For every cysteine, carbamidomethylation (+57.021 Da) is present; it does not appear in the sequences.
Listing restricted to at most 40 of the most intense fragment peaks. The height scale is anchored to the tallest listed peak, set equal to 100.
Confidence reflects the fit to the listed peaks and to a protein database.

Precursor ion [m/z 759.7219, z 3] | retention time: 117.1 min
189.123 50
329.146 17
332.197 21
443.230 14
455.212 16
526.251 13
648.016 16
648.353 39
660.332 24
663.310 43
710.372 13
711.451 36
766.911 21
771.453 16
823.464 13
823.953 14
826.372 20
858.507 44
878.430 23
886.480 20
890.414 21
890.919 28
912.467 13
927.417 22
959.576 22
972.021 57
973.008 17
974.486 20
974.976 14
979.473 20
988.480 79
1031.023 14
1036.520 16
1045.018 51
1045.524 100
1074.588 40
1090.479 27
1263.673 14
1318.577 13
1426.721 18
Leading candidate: APDELHYTYLDTFGRPVIVA - 0.99
Modifications: none
Chemical formula: C106H157N25O31
Cleavages seen: 12 of 19
Protein: Dolichyl-diphosphooligosaccharide--protein glycosyltransferase subunit 1 (RPN1, P04843)
Position in protein: 392-411
Observed mass: 2276.144 Da
Order taken from the database: A1-L5, G14-R15, P16-V17, V19-A20
Explained peaks:
189.12 → y2
455.21 → b8-H2O++
526.25 → b5
663.31 → b6
711.45 → y7
826.37 → b7
858.51 → y8
890.41 → b15++
890.92 → b15++ isotope
927.42 → b8
959.58 → y9
979.47 → b17-H2O++
988.48 → b17++
1036.52 → b18-NH3++
1045.02 → b18++
1045.52 → b18++ isotope
1074.59 → y10
1090.48 → b9
1318.58 → b11

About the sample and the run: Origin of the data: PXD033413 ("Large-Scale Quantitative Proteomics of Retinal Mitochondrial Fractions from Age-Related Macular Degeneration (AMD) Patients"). Species sampled: Homo sapiens. The sample: material: retinal pigment epithelium, organelle-enriched fraction; clinical group: no AMD (Minnesota Grading System stage 1). The enzyme used for digestion was trypsin. For these measurements the instrument was Orbitrap Fusion Lumos.